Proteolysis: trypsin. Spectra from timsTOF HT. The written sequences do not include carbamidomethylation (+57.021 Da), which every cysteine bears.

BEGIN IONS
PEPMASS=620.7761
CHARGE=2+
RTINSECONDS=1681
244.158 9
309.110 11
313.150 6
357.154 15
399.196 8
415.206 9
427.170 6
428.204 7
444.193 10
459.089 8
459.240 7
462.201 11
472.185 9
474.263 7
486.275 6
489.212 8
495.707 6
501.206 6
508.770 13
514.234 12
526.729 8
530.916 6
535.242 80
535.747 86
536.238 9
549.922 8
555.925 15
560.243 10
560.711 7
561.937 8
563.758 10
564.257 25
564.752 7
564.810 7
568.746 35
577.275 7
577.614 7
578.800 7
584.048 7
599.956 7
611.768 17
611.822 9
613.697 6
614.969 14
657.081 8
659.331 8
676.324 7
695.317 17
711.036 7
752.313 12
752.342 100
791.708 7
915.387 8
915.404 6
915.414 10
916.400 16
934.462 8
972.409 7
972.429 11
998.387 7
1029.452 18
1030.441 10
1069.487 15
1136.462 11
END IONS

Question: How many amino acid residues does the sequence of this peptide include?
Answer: Residue count: 12.

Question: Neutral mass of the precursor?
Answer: 1239.538 Da, from (m/z − 1.00728) × 2.

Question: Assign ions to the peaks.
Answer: 695.317: y6 | 752.342: y7 | 915.404: y8 | 972.429: y9 | 1069.487: y10 | 535.242: y10²⁺ | 563.758: y11²⁺ | 489.212: b5 | 526.729: y10-NH3²⁺ | 472.185: b5-NH3 | 611.768: precursor-H2O²⁺ | 535.747: y10²⁺ 13C

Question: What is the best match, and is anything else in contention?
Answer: {"NGPGYGGSCFPK": 0.99}